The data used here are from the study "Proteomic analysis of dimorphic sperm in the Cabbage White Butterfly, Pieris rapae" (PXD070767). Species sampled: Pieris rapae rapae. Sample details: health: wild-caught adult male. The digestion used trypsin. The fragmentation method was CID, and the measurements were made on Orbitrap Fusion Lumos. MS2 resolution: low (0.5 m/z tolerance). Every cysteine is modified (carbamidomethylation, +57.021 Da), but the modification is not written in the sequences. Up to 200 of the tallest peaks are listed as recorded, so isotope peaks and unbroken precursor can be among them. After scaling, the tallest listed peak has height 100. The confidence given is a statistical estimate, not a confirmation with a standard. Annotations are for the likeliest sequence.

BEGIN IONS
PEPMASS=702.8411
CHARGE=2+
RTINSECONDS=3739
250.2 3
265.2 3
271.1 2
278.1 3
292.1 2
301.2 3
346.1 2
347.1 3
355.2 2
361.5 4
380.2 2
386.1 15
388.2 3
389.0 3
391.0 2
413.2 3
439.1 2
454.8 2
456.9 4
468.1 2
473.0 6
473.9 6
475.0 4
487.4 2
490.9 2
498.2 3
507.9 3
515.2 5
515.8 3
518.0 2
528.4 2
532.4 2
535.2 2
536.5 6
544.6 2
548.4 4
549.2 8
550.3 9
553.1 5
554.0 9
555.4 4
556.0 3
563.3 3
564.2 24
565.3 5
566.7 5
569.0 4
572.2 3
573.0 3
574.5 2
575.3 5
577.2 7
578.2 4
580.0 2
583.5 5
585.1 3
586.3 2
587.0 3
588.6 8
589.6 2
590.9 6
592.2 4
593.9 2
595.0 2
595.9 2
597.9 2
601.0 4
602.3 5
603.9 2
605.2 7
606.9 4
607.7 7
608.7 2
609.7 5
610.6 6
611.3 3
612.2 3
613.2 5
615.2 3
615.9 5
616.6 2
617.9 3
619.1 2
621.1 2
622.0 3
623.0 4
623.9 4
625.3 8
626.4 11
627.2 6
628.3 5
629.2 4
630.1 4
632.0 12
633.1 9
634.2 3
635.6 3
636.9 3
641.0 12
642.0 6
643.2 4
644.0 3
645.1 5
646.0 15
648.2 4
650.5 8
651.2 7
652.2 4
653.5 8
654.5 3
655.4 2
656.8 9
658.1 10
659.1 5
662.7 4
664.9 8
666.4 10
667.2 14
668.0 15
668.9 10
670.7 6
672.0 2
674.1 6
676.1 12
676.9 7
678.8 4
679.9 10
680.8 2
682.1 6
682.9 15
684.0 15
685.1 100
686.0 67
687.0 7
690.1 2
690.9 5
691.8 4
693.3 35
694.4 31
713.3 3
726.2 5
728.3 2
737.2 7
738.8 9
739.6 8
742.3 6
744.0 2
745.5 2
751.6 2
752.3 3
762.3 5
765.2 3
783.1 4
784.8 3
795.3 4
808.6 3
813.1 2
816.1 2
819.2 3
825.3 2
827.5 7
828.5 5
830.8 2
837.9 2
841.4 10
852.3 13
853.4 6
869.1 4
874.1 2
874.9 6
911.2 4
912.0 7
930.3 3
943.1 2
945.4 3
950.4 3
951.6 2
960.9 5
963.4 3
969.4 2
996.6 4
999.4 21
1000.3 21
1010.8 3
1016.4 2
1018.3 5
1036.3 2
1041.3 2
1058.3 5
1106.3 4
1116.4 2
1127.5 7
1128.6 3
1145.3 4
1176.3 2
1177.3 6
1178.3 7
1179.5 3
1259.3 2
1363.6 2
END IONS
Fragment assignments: 347.1 = y3, 852.3 = y7, 999.4 = y8, 646.0 = y10++, 278.1 = b2, 668.0 = b5, 1058.3 = b8, 388.2 = b3-H2O, 535.2 = b4-H2O, 564.2 = y9++ or b9-H2O++, 853.4 = y7 M+1
Ranking:
#1 NYKFDFQDSIK - high, 90%
Mods: none
Molecular formula: C65H93N15O20
Explained intensity: 9%
Backbone bonds with an ion: 6 of 10
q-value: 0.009
Neutral mass: 1403.668 Da
Order not shown by the fragments: F6-D8, S9-K11